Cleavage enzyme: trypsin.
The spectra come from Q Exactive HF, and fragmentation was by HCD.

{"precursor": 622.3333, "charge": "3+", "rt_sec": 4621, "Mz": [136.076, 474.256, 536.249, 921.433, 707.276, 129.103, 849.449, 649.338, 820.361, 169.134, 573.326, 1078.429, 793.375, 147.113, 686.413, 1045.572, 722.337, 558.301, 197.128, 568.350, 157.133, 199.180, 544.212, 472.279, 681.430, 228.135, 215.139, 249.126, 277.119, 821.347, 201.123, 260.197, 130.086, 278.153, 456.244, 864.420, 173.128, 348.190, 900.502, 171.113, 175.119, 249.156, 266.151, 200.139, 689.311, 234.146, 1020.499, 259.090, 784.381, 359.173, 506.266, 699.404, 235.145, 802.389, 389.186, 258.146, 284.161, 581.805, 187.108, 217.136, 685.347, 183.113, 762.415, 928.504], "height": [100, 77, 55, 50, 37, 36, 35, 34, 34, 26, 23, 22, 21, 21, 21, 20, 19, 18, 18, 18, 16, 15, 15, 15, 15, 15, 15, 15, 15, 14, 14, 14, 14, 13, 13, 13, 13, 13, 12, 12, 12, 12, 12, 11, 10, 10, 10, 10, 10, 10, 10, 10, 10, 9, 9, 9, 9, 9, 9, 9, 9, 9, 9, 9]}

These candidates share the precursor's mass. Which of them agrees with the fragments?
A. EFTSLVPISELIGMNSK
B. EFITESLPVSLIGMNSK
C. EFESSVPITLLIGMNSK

EFITESLPVSLIGMNSK, choice B. Matches among the b and y ions: 7 for A, 9 for B and 7 for C.

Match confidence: fairly high
Labelled peaks: {"y1": 147.11, "y2": 234.15, "y3": 348.19, "y5": 536.25, "y6": 649.34, "y7": 762.42, "y8": 849.45, "y10": 1045.57, "b2": 277.12, "y1-18": 129.10, "y1-17": 130.09, "b6-18": 689.31, "b7-18": 802.39, "a2": 249.13, "internal PVS-18": 266.15, "internal PVS": 284.16}
Probable co-eluting peptide: HGFSDYLEEVLVPTEK, charge 3, m/z 621.64; its peaks: y4 474.26, b5 544.21, y5 573.33, y6 686.41, b6 707.28, b7 820.36